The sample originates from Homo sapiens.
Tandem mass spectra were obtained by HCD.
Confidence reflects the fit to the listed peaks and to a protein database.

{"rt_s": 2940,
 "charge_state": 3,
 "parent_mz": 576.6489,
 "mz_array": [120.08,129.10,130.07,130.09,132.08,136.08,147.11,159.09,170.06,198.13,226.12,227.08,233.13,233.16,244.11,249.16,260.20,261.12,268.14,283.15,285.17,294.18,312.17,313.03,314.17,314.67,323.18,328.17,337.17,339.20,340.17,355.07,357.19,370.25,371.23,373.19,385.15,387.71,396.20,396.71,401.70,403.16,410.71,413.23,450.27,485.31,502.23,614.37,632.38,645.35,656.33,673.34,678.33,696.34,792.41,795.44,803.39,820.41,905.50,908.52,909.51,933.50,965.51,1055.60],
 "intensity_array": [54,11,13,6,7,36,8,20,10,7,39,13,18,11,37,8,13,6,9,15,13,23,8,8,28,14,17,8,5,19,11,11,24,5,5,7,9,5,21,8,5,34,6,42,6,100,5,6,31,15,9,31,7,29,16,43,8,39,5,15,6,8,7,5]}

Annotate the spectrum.
147.11  y1
260.20  y2
485.31  y4
632.38  y5
795.44  y6
908.52  y7
1055.60  y8
285.17  b2
413.23  b3
673.34  b5
337.17  b5(2+)
820.41  b6
410.71  b6(2+)
933.50  b7
129.10  y1-18
130.09  y1-17
370.25  y3-18
371.23  y3-17
268.14  b2-17
396.20  b3-17
328.17  b5-18(2+)
803.39  b6-17
401.70  b6-18(2+)
645.35  a5
792.41  a6
905.50  a7
198.13  int. QP-28
226.12  int. QP
233.13  int. PY-28
261.12  int. PY
339.20  int. PQI
373.19  int. FPQ
120.08  immonium F
136.08  immonium Y

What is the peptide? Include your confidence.
1) QRQPYFIYFPQIK, 0.99

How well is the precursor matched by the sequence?
That is an error of +3.1 ppm, since the calculated m/z is 576.6471.

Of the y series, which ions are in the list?
y1, y2, y4, y5, y6, y7 and y8.

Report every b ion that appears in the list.
b2, b3, b5, b6 and b7.